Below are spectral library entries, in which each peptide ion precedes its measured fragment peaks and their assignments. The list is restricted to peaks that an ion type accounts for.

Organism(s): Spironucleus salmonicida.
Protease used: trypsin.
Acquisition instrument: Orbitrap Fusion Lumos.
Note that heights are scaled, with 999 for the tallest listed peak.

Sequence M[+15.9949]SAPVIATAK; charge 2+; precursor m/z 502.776
129.102	49	y1-18
130.086	26	y1-17
147.112	57	y1
169.133	75	int. PV-28
171.076	101	b2-64
197.128	125	int. PV
207.079	95	a2
217.064	83	b2-18
218.149	59	y2
235.074	518	b2
242.113	181	b3-64
288.101	80	b3-18
306.111	263	b3
310.211	94	int. PVI
319.196	122	y3
350.222	324	y7^2
372.223	45	y4-18
381.248	88	int. APVI
390.233	187	y4
420.251	79	y9-18^2
470.775	44	prec-64^2
482.295	63	int. PVIAT
494.261	72	prec-17^2
553.332	42	int. PVIATA
602.385	113	y6
681.427	57	y7-18
699.437	999	y7
770.474	179	y8
857.503	110	y9
Confidence: almost certain

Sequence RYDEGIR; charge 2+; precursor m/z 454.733
136.075	43	Imm-Y
157.108	112	y1-18
158.092	285	y1-17
175.119	742	y1
271.176	51	y2-17
282.623	21	b4^2
288.202	30	y2
292.176	40	a2
302.097	37	int. DEG
303.144	45	b2-17
320.171	69	b2
328.197	45	y3-17
345.224	410	y3
418.172	176	b3-17
435.198	760	b3
446.219	999	prec-17^2
474.266	774	y4
536.245	91	a4
547.213	76	b4-17
564.240	238	b4
572.263	44	y5-17
589.292	234	y5
593.267	51	a5
603.250	37	b5-18
604.234	200	b5-17
621.261	713	b5
706.350	505	a6
717.319	67	b6-17
734.345	344	b6
752.356	432	y6
Confidence: almost certain

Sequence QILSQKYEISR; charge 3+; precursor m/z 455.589
136.076	246	Imm-Y
175.119	148	y1
214.154	152	a2
224.139	64	b2-18
262.150	147	y2
337.222	89	b3-18
375.234	383	y3
398.221	72	y6^2
449.585	196	prec-18^3
504.277	518	y4
505.767	491	y8^2
552.313	166	b9^2
562.306	194	y9^2
667.339	999	y5
778.410	80	y6-17
795.432	361	y6
1010.518	59	y8
Confidence: almost certain

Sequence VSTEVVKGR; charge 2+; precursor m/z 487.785
159.112	205	a2
360.234	377	y3
372.222	456	b7^2
394.735	288	y7^2
395.238	291	y7^2 iso1
429.245	261	y8-18^2
438.250	818	y8^2
459.304	357	y4
558.370	888	y5
687.410	369	y6
788.462	825	y7
875.494	999	y8
Confidence: almost certain